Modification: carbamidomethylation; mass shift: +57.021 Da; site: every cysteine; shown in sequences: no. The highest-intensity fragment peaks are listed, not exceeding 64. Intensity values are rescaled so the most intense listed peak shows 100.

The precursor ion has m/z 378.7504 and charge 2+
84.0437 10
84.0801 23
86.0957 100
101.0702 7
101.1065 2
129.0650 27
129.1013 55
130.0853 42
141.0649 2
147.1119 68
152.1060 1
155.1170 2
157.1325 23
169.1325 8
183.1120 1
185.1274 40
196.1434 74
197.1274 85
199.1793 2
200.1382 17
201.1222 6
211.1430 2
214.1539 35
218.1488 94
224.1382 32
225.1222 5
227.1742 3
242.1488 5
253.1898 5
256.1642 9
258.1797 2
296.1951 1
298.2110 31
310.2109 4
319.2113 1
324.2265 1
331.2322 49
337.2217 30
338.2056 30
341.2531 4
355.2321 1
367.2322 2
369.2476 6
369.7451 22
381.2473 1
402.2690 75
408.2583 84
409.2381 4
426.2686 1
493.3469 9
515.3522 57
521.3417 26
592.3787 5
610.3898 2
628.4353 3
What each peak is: 84.0437 -> imm Q-NH3; 84.0801 -> imm K-NH3; 86.0957 -> imm L/I; 101.0702 -> a1; 101.1065 -> imm K; 129.1013 -> y1-H2O; 130.0853 -> y1-NH3; 147.1119 -> y1; 157.1325 -> internal LA-CO; 185.1274 -> internal LA; 199.1793 -> internal IL-CO; 200.1382 -> y2-H2O; 201.1222 -> y2-NH3; 214.1539 -> a2; 218.1488 -> y2; 224.1382 -> b2-H2O; 225.1222 -> b2-NH3; 227.1742 -> internal IL; 242.1488 -> b2; 256.1642 -> internal ALA; 258.1797 -> y5++; 298.2110 -> internal ILA; 331.2322 -> y3; 337.2217 -> b3-H2O; 338.2056 -> b3-NH3; 355.2321 -> b3; 369.2476 -> internal LALA; 369.7451 -> prec-H2O++; 402.2690 -> y4; 408.2583 -> b4-H2O; 409.2381 -> b4-NH3; 426.2686 -> b4; 515.3522 -> y5; 521.3417 -> b5-H2O; 592.3787 -> b6-H2O; 610.3898 -> b6; 628.4353 -> y6
Proposed sequence: QILALAK
Confidence: 0.60
Other candidates: QIIALAK [0.35]
Precursor neutral mass: 755.486 Da

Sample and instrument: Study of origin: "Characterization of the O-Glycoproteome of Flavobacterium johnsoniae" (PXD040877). organism=Flavobacterium johnsoniae UW101. The sample: strain: UW101; material: soluble fraction; extract: SDS-PAGE gel bands, trypsin digest. Enzyme used for proteolysis: trypsin. Data acquired on Orbitrap Fusion Lumos.